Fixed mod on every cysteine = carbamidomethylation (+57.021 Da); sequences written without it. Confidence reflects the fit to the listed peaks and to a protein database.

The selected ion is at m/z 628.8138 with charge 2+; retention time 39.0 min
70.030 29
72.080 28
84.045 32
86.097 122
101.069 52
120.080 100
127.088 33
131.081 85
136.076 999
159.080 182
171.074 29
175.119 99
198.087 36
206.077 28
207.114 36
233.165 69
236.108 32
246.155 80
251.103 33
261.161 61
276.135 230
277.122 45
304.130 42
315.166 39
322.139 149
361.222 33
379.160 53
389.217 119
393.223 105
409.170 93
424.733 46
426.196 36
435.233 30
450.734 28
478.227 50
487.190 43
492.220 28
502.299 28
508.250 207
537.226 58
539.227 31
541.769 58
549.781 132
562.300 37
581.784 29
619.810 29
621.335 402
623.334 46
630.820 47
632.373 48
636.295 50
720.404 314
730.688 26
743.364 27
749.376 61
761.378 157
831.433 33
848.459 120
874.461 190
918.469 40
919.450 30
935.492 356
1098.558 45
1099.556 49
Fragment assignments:
| m/z | ion |
|---|---|
| 175.119 | y1 |
| 246.155 | y2 |
| 393.223 | y3 |
| 508.250 | y4 |
| 621.335 | y5 |
| 720.404 | y6 |
| 848.459 | y7 |
| 424.733 | y7(2+) |
| 935.492 | y8 |
| 1098.558 | y9 |
| 549.781 | y9(2+) |
| 322.139 | b3 |
| 409.170 | b4 |
| 537.226 | b5 |
| 636.295 | b6 |
| 749.376 | b7 |
| 831.433 | y7-NH3 |
| 918.469 | y8-NH3 |
| 304.130 | b3-H2O |
| 131.081 | a2 |
| 619.810 | p-H2O(2+) |
| 251.103 | internal YS |
| 315.166 | internal SQV |
| 379.160 | internal YSQ |
| 478.227 | internal YSQV |
| 72.080 | imm(V) |
| 84.045 | imm(Q-NH3) |
| 86.097 | imm(L/I) |
| 101.069 | imm(Q) |
| 120.080 | imm(F) |
| 136.076 | imm(Y) |
| 1099.556 | y9 iso1 |
Putative peptide: SAYSQVLDFAR
How sure: almost certain, 99%
Mods: none; Formula: C56H85N15O18; Precursor mass error: -5.3 ppm; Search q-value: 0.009; Protein: Serine hydroxymethyltransferase (glyA, A0A7L9GHV3); Species: Pseudomonas taiwanensis; Neutral mass: 1255.613 Da; Cleavage: one end was not made by the enzyme; Order not shown by the fragments: S1-A2

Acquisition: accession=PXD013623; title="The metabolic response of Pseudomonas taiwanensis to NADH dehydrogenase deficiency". The sample comes from Pseudomonas taiwanensis. The study tests whether the three respiratory-chain NADH dehydrogenases of the obligate aerobe Pseudomonas taiwanensis are essential, and how knocking out their genes affects physiology and metabolism. Proteomes of wild type and knockout strains were sampled at early, mid and late exponential growth. Experimental condition: strain: VLB120; material: cells. Proteolysis was carried out with trypsin. Instrument | 6550 iFunnel Q-TOF LC/MS.